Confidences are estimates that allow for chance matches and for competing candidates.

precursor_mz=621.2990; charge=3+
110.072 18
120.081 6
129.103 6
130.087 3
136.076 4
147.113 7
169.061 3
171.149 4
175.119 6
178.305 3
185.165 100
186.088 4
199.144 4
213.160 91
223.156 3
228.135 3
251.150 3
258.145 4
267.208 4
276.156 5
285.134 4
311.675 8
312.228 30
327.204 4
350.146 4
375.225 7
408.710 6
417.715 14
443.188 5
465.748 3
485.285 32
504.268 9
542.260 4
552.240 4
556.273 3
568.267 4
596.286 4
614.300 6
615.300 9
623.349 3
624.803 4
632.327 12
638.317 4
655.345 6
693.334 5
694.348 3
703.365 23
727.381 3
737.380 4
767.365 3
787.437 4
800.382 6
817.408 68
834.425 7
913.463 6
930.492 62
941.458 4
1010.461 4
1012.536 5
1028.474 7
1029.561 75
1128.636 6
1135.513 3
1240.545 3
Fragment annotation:
- 175.119: y1 +R
- 485.285: y4 +PVN
- 311.675: y5²⁺ +H
- 737.380: y6 +D
- 834.425: y7 +P
- 417.715: y7²⁺
- 1135.513: y10 +EGD
- 568.267: y10²⁺
- 624.803: y11²⁺ +I
- 693.334: y12²⁺ +H
- 614.300: b5
- 727.381: b6 +I
- 1028.474: b9 +EGD
- 1240.545: b11 +PD
- 408.710: y7-H2O²⁺
- 596.286: b5-H2O
- 1010.461: b9-H2O
- 615.300: prec-H2O³⁺
- 350.146: int. PDH
- 110.072: Imm-H
- 120.081: Imm-F
Match: ESIFHIEGDPDHPVNR, probability 0.99
Elemental formula: C81H120N24O27 | Calculated mass: 1860.8755 Da | Precursor mass error: -0.2 ppm | Share of listed intensity explained: 20% | Backbone bonds with an ion: 8 of 15 | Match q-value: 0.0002 | Precursor neutral mass: 1860.875 Da | Residues the ladder does not order: E1-F4, E7-D9, P13-N15
Probable co-eluting peptide: LVVLNAQEVEK [z=2] - y1 147.113, b2 213.160, y2 276.156, b3 312.228, y3 375.225, y4 504.268, y5 632.327, y6 703.365, y7 817.408, y8 930.492, y9 1029.561, y10 1128.636

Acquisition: The digest was prepared with trypsin. Acquisition: HCD on Orbitrap Fusion Lumos.